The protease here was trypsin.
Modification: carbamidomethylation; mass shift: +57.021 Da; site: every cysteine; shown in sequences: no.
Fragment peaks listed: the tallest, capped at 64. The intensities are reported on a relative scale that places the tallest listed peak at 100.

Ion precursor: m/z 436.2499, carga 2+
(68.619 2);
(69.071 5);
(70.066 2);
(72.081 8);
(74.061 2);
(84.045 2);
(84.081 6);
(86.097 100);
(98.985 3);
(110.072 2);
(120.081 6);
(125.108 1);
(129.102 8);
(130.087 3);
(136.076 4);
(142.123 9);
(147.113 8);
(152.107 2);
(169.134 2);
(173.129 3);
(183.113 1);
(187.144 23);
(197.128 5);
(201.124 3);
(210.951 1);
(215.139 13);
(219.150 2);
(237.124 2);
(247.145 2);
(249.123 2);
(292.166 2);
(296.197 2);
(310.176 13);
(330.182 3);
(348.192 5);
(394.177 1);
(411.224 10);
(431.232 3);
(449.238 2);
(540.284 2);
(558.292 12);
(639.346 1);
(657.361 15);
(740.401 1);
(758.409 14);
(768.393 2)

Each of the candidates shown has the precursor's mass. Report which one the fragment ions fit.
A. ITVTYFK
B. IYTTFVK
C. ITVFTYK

ITVFTYK, option C.

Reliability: very strong, 99%
Fragment matches:
mz,ion
72.081,Imm-V
74.061,Imm-T
84.081,Imm-K-17
86.097,Imm-L/I
120.081,Imm-F
129.102,y1-18
130.087,y1-17
136.076,Imm-Y
147.113,y1
173.129,int TV-28
183.113,int TV-18
187.144,a2
197.128,b2-18
201.124,int TV
215.139,b2
219.150,int VF-28
247.145,int VF
249.123,int FT
292.166,y2-18
296.197,b3-18
310.176,y2
330.182,int TVF-18
348.192,int TVF
411.224,y3
449.238,int TVFT
540.284,y4-18
558.292,y4
639.346,y5-18
657.361,y5
740.401,y6-18
758.409,y6